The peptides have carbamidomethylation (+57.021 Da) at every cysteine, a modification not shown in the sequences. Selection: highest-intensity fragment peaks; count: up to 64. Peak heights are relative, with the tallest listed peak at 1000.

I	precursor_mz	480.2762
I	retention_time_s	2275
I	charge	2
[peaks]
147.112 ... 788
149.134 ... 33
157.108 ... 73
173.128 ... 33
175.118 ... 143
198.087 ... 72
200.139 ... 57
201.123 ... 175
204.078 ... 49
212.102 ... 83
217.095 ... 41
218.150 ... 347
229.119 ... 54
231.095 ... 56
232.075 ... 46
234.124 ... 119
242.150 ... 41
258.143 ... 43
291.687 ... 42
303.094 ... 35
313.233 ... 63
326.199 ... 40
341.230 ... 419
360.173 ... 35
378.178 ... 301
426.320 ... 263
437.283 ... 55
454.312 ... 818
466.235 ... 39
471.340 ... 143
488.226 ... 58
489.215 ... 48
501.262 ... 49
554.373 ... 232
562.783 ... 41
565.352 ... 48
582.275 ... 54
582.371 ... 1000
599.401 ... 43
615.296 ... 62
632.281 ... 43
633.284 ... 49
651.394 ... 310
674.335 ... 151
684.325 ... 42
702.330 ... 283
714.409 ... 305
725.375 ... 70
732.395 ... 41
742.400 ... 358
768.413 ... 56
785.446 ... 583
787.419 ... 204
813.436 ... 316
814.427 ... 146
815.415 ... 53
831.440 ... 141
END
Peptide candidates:
#1 RALIQCAK | confident
PTMs: only the fixed ones; Chemical formula: C40H74N14O11S; Theoretical neutral mass: 958.5382 Da; Intensity explained: 70%; Bonds covered: 6 of 7; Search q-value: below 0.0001; Protein match: Vinculin (VCL, P18206); Location: 1013-1020; Observed mass: 958.538 Da; Order not fixed by the main ion series: R1-A2
Annotation:
y1: 147.112
y2: 218.150
y3: 378.178
y6: 732.395
b3: 341.230
b4: 454.312
b5: 582.371
b5++: 291.687
b6: 742.400
b7: 813.436
y2-H2O: 200.139
y2-NH3: 201.123
y4-H2O: 488.226
y4-NH3: 489.215
b4-NH3: 437.283
b5-NH3: 565.352
b6-NH3: 725.375
a3: 313.233
a4: 426.320
a5: 554.373
a6: 714.409
a7: 785.446
int(CA-CO): 204.078
int(CA): 232.075
int(IQ): 242.150

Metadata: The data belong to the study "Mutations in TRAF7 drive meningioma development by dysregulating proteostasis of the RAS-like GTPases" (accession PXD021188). The biological source of the sample is Homo sapiens. Recorded for this sample: material: primary meningeal cells; extract: tryptic digest, total proteome. Peptides were produced with trypsin as the protease. Mass spectrometer used: Q Exactive HF.